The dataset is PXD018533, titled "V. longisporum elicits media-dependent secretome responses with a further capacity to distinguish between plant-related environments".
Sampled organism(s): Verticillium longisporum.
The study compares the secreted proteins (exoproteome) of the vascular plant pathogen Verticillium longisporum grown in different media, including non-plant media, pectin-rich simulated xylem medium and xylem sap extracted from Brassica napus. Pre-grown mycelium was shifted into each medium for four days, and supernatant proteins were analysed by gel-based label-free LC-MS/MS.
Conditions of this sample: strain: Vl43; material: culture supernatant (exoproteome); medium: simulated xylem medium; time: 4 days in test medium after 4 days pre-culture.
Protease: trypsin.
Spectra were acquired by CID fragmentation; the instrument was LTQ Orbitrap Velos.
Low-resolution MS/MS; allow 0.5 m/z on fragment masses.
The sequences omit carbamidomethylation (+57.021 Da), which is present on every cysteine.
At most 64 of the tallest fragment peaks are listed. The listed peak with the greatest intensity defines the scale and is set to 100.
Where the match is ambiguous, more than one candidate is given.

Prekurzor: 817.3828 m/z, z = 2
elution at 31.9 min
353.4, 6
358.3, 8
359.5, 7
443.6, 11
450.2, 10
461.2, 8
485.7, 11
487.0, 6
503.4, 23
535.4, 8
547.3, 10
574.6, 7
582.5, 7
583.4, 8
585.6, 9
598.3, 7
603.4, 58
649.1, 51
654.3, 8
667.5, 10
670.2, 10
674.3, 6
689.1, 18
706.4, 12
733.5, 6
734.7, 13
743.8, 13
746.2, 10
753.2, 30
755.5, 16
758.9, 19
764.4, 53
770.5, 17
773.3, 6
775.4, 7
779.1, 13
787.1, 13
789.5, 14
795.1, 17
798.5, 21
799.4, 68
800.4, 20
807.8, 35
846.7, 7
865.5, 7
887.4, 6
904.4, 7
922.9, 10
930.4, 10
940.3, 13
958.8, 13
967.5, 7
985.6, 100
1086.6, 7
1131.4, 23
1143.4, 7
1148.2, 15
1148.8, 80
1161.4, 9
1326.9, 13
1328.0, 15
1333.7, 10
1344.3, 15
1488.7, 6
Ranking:
#1 [+27.9949]-NSAGQYPTGNINVDR, probability 85%
Calculated monoisotopic mass: 1632.7492 Da
Precursor error: +1.1 ppm
Source protein: Right handed beta helix domain-containing protein (HYQ45_001855, A0A8I3A164)
Position in protein: 209-223
Organism: Verticillium longisporum
Observed mass: 1632.751 Da
Order taken from the database: N1-A3, G4-Q5, N10-I11, N12-V13, D14-R15
Interpreted peaks:
| m/z | ion |
|---|---|
| 503.4 | y4 |
| 574.6 | y10++ |
| 598.3 | y5-H2O |
| 649.1 | b6 |
| 667.5 | y12++ |
| 746.2 | b7 |
| 787.1 | y7 |
| 887.4 | b9-NH3 |
| 904.4 | b9 |
| 967.5 | y9-H2O |
| 985.6 | y9 |
| 1131.4 | b11 |
| 1148.8 | y10 |
| 1333.7 | y12 |
| 1344.3 | b13 |